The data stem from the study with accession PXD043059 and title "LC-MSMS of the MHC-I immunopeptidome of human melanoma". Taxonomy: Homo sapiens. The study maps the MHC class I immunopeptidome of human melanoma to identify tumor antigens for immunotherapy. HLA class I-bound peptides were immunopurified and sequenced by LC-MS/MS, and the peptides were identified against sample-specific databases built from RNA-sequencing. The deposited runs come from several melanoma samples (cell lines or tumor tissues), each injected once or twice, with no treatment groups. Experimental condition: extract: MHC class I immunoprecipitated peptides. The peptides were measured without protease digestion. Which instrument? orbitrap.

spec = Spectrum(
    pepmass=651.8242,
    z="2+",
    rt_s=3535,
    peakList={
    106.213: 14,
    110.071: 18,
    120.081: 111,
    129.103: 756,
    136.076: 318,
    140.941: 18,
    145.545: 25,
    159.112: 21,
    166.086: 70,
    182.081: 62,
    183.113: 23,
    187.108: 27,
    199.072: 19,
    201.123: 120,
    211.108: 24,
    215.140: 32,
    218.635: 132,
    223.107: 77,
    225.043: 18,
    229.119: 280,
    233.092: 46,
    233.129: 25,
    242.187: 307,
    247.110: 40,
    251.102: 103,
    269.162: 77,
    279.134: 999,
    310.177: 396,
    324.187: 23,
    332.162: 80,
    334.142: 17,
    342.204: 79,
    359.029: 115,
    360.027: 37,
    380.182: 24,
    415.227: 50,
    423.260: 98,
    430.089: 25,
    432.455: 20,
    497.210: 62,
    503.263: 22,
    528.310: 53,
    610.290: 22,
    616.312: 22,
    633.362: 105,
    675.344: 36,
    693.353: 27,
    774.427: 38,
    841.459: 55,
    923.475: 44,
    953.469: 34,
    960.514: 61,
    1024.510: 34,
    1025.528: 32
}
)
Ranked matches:
- YSVM(ox)INKATPY, probability 99%
Formula: C59H91N13O18S
Calculated mass: 1301.6326 Da
Error: +1.0 ppm
Explained intensity: 39%
Bond coverage: 7 of 10
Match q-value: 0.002
Organism: Homo sapiens
Measured neutral mass: 1301.634 Da
Residues whose order the peaks leave open: Y1-S2, N6-A8
Peak assignments: 136.076: immonium Y; 182.081: y1; 223.107: a2; 233.092: b2-H2O; 251.102: b2; 279.134: y2; 332.162: b3-H2O; 334.142: int. SVM(ox); 380.182: y3; 415.227: int. NKAT; 497.210: b4; 503.263: int. M(ox)INK; 610.290: b5; 675.344: y6-H2O; 693.353: y6; 923.475: b8; 953.469: y8; 960.514: b9-CH4SO; 1024.510: b9